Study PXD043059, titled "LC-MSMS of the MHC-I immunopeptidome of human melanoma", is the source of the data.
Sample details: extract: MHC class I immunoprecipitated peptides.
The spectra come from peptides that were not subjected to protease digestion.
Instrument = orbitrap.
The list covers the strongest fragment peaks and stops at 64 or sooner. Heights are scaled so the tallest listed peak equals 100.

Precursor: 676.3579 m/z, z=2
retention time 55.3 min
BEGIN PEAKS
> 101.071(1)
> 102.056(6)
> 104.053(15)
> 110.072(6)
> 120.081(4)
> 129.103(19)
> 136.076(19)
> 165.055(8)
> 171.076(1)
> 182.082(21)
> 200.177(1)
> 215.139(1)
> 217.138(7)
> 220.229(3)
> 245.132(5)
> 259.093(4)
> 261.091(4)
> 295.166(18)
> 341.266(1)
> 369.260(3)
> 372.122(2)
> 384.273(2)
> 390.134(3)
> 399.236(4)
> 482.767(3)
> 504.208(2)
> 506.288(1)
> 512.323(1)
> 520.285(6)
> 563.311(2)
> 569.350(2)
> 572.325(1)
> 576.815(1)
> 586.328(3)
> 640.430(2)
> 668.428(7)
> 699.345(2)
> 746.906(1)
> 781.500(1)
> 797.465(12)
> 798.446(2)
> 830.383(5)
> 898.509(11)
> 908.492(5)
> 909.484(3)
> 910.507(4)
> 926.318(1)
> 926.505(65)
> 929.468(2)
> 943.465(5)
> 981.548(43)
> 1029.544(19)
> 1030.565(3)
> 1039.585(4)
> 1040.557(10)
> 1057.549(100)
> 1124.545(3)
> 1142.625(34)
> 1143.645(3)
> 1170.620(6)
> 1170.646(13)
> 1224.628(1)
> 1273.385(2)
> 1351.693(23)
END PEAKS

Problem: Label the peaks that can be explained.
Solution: 182.082 [y1 +Y], 295.166 [y2 +L], 1124.545 [y9], 384.273 [b3 +KVR], 569.350 [b5 +QG], 668.428 [b6 +V], 797.465 [b7 +E], 399.236 [b7(2+)], 926.505 [b8 +E], 1057.549 [b9 +M], 908.492 [b8-H2O], 909.484 [b8-NH3], 576.815 [b10-H2O(2+)], 200.177 [a2], 640.430 [a6], 898.509 [a8], 217.138 [int. ML-CO], 245.132 [int. ML], 259.093 [int. EE], 261.091 [int. EM], 372.122 [int. EEM-H2O], 390.134 [int. EEM], 101.071 [Q immonium], 102.056 [E immonium], 104.053 [M immonium], 136.076 [Y immonium]

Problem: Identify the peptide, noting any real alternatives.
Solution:
- KVRQGVEEMLY	near certain

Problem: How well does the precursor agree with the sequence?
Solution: The theoretical m/z is 676.3556, which gives an error of +3.5 ppm.